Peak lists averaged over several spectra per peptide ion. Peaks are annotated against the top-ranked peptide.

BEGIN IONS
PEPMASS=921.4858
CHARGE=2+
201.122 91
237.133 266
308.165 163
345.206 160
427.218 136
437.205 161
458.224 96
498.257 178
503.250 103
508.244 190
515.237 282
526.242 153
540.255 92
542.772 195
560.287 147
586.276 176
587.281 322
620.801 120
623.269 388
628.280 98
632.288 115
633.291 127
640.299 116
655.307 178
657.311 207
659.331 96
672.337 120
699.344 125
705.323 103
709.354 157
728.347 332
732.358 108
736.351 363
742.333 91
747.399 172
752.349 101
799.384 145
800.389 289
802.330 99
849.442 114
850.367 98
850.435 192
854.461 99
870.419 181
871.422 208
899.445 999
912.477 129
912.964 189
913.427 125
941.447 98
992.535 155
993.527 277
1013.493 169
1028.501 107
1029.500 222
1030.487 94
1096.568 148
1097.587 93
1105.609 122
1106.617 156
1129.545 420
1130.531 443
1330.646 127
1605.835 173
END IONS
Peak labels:
623.269,b6
736.351,b7
993.527,y9
237.133,b2
508.244,b5
912.964,parent-NH3^2
1605.835,y15
747.399,y7
308.165,b3
437.205,b4
345.206,y3
1106.617,y10
912.477,parent-H2O^2
849.442,b8
659.331,y12-NH3^2
Assignment: HVAEADIIFVSVN[+0.9840]TPTK
Estimated confidence: confident
Modifications: deamidation on N13 | Formula: C83H132N20O27 | Explained intensity: 26% | Cleavages seen: 9 of 16

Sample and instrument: The sample is from Zea mays. Note that fragmentation was by CID.